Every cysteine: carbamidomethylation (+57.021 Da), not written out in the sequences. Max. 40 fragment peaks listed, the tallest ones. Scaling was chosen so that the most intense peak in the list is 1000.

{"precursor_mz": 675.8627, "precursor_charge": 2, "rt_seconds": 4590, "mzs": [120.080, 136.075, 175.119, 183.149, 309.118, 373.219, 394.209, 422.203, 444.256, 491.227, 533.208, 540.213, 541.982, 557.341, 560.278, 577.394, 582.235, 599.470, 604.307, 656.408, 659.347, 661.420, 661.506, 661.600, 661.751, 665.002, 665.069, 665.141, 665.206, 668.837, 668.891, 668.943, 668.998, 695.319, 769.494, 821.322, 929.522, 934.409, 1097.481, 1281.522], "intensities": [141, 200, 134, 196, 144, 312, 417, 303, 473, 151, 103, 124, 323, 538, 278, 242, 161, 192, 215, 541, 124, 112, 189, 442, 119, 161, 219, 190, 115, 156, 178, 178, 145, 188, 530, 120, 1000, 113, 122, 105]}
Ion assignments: y1 at 175.119 | b4 at 309.118 | y3 at 373.219 | a5 at 394.209 | b5 at 422.203 | y4 at 444.256 | y5 at 557.341 | b6 at 582.235 | y6 at 656.408 | b7 at 695.319 | y7 at 769.494 | y8 at 929.522
Peptide call: GD(-h2o)GPICLVLAPTR
Certainty: very likely, 85%
Other contenders: something else (long shot, 15%)
Elemental formula: C59H99N17O17S
Monoisotopic mass: 1349.7126 Da
Precursor mass error: -1.3 ppm
Explained intensity: 49%
Bond coverage: 8 of 12
Precursor neutral mass: 1349.711 Da
Order not shown by the fragments: G1-P4, P11-T12

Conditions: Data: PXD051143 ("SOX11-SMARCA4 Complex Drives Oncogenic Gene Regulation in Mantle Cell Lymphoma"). The sample derives from Homo sapiens. The sample: strain: JVM2; material: nuclear protein extract; genotype: BioID2 only (control); treatment: doxycycline 0.1 ug/mL and biotin 50 uM; time: 24 h; extract: streptavidin pull-down of biotinylated proteins. For digestion, trypsin was used. Which instrument and fragmentation? Orbitrap Fusion Lumos and HCD.